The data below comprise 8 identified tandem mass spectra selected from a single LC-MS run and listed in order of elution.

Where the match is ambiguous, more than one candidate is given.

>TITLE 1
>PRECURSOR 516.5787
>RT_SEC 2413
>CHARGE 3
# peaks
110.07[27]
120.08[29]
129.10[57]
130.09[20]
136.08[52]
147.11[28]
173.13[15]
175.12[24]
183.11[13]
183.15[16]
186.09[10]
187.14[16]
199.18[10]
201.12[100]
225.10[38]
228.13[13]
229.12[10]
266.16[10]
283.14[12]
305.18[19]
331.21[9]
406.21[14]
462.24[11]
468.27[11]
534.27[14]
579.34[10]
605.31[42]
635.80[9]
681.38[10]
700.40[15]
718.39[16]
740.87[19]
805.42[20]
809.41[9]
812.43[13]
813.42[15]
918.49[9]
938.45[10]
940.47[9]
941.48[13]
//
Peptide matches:
* YFTENSSIAQGAMK isolated at M+1 - 90%
Calculated monoisotopic mass: 1545.7133 Da; Neutral mass: 1546.714 Da (M+1 peak)
Assignments:
120.08 → immonium F
129.10 → y1-H2O
130.09 → y1-NH3
136.08 → immonium Y
147.11 → y1
283.14 → a2
406.21 → y4
534.27 → y5
605.31 → y6
718.39 → y7
805.42 → y8

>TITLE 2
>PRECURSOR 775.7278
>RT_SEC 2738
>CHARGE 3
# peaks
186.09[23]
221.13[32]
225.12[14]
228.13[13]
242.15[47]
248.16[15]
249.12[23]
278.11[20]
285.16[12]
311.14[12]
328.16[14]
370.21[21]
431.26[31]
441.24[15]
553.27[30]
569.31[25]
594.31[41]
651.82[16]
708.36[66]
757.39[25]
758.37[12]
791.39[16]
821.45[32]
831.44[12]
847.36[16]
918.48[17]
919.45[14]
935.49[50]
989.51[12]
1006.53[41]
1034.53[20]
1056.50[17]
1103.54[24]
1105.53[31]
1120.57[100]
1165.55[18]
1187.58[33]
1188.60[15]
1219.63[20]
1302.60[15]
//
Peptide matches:
* LQQAQSTYNAVNANINYGNIK isolated at M+1 - 99%
Calculated monoisotopic mass: 2323.1557 Da; Neutral mass: 2324.162 Da (M+1 peak)
Assignments:
186.09 → int NA
225.12 → b2-NH3
228.13 → int NI
242.15 → b2
278.11 → int YN
285.16 → int NAV
328.16 → int QQA
370.21 → b3
431.26 → y4
441.24 → b4
569.31 → b5
594.31 → y5
708.36 → y6
757.39 → b7
821.45 → y7
935.49 → y8
989.51 → y9-NH3
1006.53 → y9
1103.54 → y10-NH3
1105.53 → b10
1120.57 → y10
1187.58 → b11-NH3
1219.63 → y11

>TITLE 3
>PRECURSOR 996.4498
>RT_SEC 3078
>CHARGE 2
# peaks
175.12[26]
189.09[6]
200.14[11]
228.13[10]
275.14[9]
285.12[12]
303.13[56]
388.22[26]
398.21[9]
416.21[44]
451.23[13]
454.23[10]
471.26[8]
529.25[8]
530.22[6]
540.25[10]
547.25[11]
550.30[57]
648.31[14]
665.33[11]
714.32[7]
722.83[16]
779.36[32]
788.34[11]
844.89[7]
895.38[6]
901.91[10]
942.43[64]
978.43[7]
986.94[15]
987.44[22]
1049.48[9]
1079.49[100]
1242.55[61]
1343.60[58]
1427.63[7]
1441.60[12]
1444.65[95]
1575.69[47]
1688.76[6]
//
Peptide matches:
* TSNLMTTYHYNDVFER isolated at M+1 - 99%
Calculated monoisotopic mass: 1989.8891 Da; Neutral mass: 1990.885 Da (M+1 peak)
Assignments:
175.12 → y1
189.09 → b2
200.14 → int NL-CO
228.13 → int NL
275.14 → a3
285.12 → b3-H2O
303.13 → b3
388.22 → a4
398.21 → b4-H2O
416.21 → b4
451.23 → y3
529.25 → b5-H2O
540.25 → y8++
547.25 → b5
550.30 → y4
648.31 → b6
665.33 → y5
714.32 → y11-NH3++
722.83 → y11++
779.36 → y6
788.34 → y12++
844.89 → y13++
895.38 → b8-NH3
901.91 → y14++
942.43 → y7
986.94 → prec-H2O++
987.44 → prec-NH3++
1049.48 → b9
1079.49 → y8
1242.55 → y9
1343.60 → y10
1427.63 → y11-NH3
1441.60 → b12
1444.65 → y11
1575.69 → y12
1688.76 → y13

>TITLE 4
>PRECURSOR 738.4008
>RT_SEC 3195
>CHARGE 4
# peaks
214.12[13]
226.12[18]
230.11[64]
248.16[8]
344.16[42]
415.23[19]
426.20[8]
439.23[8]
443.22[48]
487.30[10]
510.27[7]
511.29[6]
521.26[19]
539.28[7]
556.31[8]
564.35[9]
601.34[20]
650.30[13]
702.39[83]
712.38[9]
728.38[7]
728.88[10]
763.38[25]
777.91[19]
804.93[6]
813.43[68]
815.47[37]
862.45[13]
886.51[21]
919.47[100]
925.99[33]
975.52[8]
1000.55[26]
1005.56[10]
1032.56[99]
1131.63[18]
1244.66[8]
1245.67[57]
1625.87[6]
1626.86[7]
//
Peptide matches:
* VLTHIMNLANHPNVAPQVNAITNAQLR isolated at M+1 - 99%
Calculated monoisotopic mass: 2948.5767 Da; Neutral mass: 2949.574 Da (M+1 peak)
Assignments:
214.12 → int NV
226.12 → int PQ
439.23 → int PQVN
487.30 → y4
510.27 → int PQVNA
564.35 → b5
601.34 → y5
702.39 → y6
712.38 → b20+++
728.38 → b13++
728.88 → b13++ iso1
777.91 → b14++
813.43 → b15++
815.47 → y7
886.51 → y8
925.99 → b17++
975.52 → b18++
1000.55 → y9
1244.66 → b11
1245.67 → b11 iso1
1625.87 → b15

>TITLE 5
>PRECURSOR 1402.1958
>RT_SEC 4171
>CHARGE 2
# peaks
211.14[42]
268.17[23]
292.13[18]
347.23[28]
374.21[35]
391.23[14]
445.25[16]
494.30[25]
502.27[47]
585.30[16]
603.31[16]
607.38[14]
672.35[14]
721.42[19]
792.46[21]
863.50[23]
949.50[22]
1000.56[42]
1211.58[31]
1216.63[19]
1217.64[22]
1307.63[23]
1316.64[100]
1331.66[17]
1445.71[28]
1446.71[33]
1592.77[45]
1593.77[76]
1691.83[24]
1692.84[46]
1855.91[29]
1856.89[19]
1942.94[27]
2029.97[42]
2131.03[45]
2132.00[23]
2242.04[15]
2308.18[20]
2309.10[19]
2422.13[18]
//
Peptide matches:
* AVPIYQTSSYVFN(deam)DTDHAANLFSLK isolated at M+1 - 90%
Calculated monoisotopic mass: 2801.3548 Da; Protein: O-acetylhomoserine sulfhydrylase (SAMN05192540_0407, A0A1H4JKG6); Neutral mass: 2802.377 Da (M+1 peak)
Assignments:
211.14 → int PI
268.17 → b3
292.13 → int YQ
347.23 → y3
374.21 → int PIY
494.30 → y4
502.27 → int PIYQ
603.31 → int PIYQT
607.38 → y5
721.42 → y6
792.46 → y7
863.50 → y8
1000.56 → y9
1211.58 → y21++
1216.63 → y11
1217.64 → y11 iso1
1307.63 → y23-H2O++
1316.64 → y23++
1331.66 → y12
1446.71 → y13
1593.77 → y14
1692.84 → y15
1855.91 → y16
1942.94 → y17
2029.97 → y18
2131.03 → y19
2242.04 → y20-NH3
2309.10 → b21
2422.13 → y21

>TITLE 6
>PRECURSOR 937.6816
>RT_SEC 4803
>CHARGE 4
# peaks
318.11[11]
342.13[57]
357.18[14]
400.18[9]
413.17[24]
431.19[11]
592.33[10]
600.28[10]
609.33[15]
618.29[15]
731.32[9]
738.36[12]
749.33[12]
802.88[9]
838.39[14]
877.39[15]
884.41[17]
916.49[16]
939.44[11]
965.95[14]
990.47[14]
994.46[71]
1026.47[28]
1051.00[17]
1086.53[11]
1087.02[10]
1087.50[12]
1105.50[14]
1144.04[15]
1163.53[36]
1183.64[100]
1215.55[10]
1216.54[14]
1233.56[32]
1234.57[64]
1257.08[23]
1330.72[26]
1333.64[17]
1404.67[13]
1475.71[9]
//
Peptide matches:
* GGLGDAFMQLDQPEDALGYYEAAVAHSTNDYTTPK isolated at M+2 - 99%
Calculated monoisotopic mass: 3744.6890 Da; Neutral mass: 3746.697 Da (M+2 peak)
Assignments:
342.13 → int PED
357.18 → int QLD
400.18 → b5
413.17 → int PEDA
600.28 → b7-H2O
609.33 → y5
618.29 → b7
731.32 → b8-H2O
738.36 → y14++
749.33 → b8
802.88 → y15++
838.39 → y7
877.39 → b9
884.41 → y16++
939.44 → y8
965.95 → y17++
990.47 → b10
994.46 → y18++
1026.47 → y9
1051.00 → y19++
1105.50 → b11
1144.04 → y21++
1163.53 → y10
1215.55 → b12-H2O
1216.54 → b12-H2O iso1
1233.56 → b12
1234.57 → y11
1257.08 → y23++
1333.64 → y12
1404.67 → y13
1475.71 → y14

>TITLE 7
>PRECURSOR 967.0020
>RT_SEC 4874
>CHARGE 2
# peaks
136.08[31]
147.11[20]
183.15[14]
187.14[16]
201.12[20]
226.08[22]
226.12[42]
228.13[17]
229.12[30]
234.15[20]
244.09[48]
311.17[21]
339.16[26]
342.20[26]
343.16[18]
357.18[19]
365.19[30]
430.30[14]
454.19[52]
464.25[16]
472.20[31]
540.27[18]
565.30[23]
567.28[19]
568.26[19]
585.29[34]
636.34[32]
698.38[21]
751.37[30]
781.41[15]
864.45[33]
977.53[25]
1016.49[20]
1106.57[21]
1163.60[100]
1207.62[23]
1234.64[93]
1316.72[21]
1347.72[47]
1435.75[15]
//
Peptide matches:
* ENIDLLAGEIIDATVMSK isolated at M+1 - 99%
Calculated monoisotopic mass: 1930.9921 Da; Neutral mass: 1931.989 Da (M+1 peak)
Assignments:
147.11 → y1
201.12 → int TV
226.08 → b2-H2O
228.13 → int NI
229.12 → int ID
234.15 → y2
244.09 → b2
339.16 → b3-H2O
342.20 → int IDL
343.16 → int NID
357.18 → b3
365.19 → y3
454.19 → b4-H2O
464.25 → y4
472.20 → b4
565.30 → y5
567.28 → b5-H2O
568.26 → b5-NH3
585.29 → b5
636.34 → y6
698.38 → b6
751.37 → y7
864.45 → y8
977.53 → y9
1106.57 → y10
1163.60 → y11
1234.64 → y12
1347.72 → y13

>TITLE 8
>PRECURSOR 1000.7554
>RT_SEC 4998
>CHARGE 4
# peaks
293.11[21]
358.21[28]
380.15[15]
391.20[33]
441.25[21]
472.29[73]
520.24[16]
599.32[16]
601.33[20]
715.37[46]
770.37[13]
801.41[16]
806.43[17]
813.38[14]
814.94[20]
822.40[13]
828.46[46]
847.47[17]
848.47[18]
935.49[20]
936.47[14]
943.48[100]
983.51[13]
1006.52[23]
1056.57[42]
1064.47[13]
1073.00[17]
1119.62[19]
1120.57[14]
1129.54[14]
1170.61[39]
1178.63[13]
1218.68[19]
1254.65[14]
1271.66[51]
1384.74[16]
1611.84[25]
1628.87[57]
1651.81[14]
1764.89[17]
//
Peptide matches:
* NIYESPNFDELSEDHAVLAIIPFLTNLDLNEPISR isolated at M+1 - 90%
Calculated monoisotopic mass: 3997.9949 Da; Neutral mass: 3998.992 Da (M+1 peak)
Assignments:
293.11 → int YE
358.21 → y3-NH3
380.15 → int YES
391.20 → b3
472.29 → y4
520.24 → b4
601.33 → y5
715.37 → y6
806.43 → y14-NH3++
814.94 → y14++
828.46 → y7
943.48 → y8
1056.57 → y9
1064.47 → b19-NH3++
1073.00 → b19++
1129.54 → b20++
1170.61 → y10
1254.65 → y11-NH3
1271.66 → y11
1384.74 → y12
1611.84 → y14-NH3
1628.87 → y14

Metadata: Species sampled: Maribacter sp. MAR_2009_72. The study asks how particle-associated Maribacter strains degrade laminarin without a canonical polysaccharide utilization locus. Maribacter sp. MAR_2009_72 was grown on limiting casamino acids alone or with added laminarin, glucose or galactose, in triplicate cultures, and whole-cell proteomes were compared. Experimental condition: strain: MAR_2009_72 (DSM 29384); material: cells; medium: HaHa_100V with 0.3 g/L casamino acids; treatment: galactose; dose: 2 g/L; time: harvest at OD600 0.25. The digest was prepared with trypsin. The instrument was Q Exactive HF, and the fragmentation method was HCD.